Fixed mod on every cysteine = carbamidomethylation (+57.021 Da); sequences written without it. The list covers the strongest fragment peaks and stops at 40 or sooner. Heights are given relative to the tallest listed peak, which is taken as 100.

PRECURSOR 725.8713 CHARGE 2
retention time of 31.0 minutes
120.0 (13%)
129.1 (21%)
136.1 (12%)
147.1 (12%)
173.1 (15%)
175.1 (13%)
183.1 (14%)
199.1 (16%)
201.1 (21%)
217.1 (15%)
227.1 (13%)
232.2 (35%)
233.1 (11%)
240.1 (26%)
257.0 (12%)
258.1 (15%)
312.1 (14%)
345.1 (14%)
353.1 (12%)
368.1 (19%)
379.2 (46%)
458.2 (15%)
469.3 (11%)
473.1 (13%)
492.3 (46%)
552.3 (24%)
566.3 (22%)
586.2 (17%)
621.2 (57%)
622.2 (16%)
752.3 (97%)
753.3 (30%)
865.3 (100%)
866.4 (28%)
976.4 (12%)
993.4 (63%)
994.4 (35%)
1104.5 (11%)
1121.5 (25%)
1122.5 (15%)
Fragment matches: [(865.3, "y7"), (752.3, "y6"), (993.4, "y8"), (621.2, "y5"), (492.3, "y4"), (379.2, "y3"), (232.2, "y2"), (994.4, "y8 iso1"), (753.3, "y6 iso1"), (866.4, "y7 iso1"), (1121.5, "y9"), (552.3, "y9-H2O^2+"), (201.1, "b2"), (586.2, "b5"), (622.2, "y5 iso1"), (173.1, "a2"), (1122.5, "y9 iso1"), (458.2, "b4"), (312.1, "b3-H2O"), (183.1, "b2-H2O"), (120.0, "immonium F"), (175.1, "y1"), (976.4, "y8-NH3"), (1104.5, "y9-NH3")]
Best candidate: ISEQQLMEIFGR
Reliability: near certain, 99%
Molecular formula: C63H103N17O20S
Calculated mass: 1449.7286 Da
Precursor mass error: -0.4 ppm
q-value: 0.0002
Protein: LD23810p (CG9346, Q7K0X5)
Organism: Drosophila melanogaster
Neutral mass: 1449.728 Da

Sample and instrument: The study's record names Drosophila melanogaster and Homo sapiens. Enzyme: trypsin. Mass spectrometer: Orbitrap Fusion. Low-resolution MS/MS; allow 0.5 m/z on fragment masses.